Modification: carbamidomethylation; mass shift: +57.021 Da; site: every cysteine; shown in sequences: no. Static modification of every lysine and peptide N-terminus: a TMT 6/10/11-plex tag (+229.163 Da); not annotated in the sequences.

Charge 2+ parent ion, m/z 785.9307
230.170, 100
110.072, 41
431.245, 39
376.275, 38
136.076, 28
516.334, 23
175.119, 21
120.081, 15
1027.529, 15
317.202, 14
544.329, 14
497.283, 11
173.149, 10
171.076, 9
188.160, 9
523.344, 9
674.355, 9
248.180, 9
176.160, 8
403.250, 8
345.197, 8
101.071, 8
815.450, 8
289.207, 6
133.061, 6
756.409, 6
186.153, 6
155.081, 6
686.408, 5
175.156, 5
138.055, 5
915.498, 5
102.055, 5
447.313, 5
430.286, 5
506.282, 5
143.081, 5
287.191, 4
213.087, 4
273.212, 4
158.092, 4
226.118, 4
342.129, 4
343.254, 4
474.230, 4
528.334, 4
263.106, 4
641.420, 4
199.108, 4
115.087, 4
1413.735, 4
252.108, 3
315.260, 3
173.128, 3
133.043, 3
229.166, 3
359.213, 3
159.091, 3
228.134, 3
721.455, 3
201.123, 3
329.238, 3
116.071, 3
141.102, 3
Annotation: y1 (376.275); y2 (523.344); y3 (686.408); y4 (815.450); y6 (1027.529); b1 (317.202); b2 (431.245); b3 (544.329); b5 (756.409); a1 (289.207); a2 (403.250); a3 (516.334); int. PDE (342.129); E immonium (102.055); F immonium (120.081); Y immonium (136.076); intact tag (230.170)
Rank 1: SNIPDEYFK
Confidence in the match: near certain, 99%
Other contenders: none found
Modified residues: only the fixed ones; Theoretical neutral mass: 1569.8445 Da; Precursor error: +1.5 ppm; Explained intensity: 54%; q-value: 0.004; From protein: Lumican (LUM, P51884); Location: 218-226; Organism: Homo sapiens; Termini: one end was not made by the enzyme; Order not fixed by the main ion series: P4-D5

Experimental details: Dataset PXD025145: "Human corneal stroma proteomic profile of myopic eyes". The sample is from Homo sapiens. The protease used was trypsin. The instrument was Q Exactive, and the fragmentation method was HCD.